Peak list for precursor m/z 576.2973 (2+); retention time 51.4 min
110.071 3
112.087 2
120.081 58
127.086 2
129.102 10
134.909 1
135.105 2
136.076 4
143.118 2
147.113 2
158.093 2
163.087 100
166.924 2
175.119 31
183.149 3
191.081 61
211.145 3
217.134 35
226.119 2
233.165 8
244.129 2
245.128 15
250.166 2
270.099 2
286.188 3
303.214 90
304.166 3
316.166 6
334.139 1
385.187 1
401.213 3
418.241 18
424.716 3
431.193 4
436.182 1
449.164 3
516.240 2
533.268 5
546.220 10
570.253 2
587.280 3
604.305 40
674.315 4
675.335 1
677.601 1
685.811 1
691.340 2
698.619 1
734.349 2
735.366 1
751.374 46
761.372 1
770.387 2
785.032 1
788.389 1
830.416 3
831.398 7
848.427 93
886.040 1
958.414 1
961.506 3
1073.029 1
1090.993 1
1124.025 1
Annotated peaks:
163.087  a1
848.427  y7
303.214  y2
191.081  b1
120.081  Imm-F
751.374  y6
604.305  y5
217.134  int PF-28
175.119  y1
418.241  y3
245.128  int PF
546.220  int PFADD
831.398  y7-17
316.166  int PFA
533.268  y4
431.193  int PFAD
674.315  int PFADDK
286.188  y2-17
183.149  int LP-28
449.164  int FADD
587.280  y5-17
961.506  y8
830.416  y7-18
304.166  b2
211.145  int LP
424.716  y7(2+)
734.349  b6
516.240  y4-17
158.093  y1-17
112.087  Imm-R-17
244.129  int DK
334.139  int FAD
Peptide candidates:
* (+43.01)-FLPFADDKR: confident, 99%
Modifications: carbamylation on the N-terminus
Formula: C53H78N14O15
Monoisotopic mass: 1150.5771 Da
Precursor error: +2.5 ppm
Intensity explained: 90%
From protein: X-ray repair cross-complementing protein 6 (XRCC6, P12956)
Taxon: Homo sapiens

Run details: The biological material was derived from Homo sapiens. Sample details: clinical group: histologically normal; time: adult; material: CD4+ T cells; extract: SDS-PAGE gel protein fractionation; method: gel fractionation, LTQ Orbitrap Velos; fraction: 13. Which fragmentation method? HCD.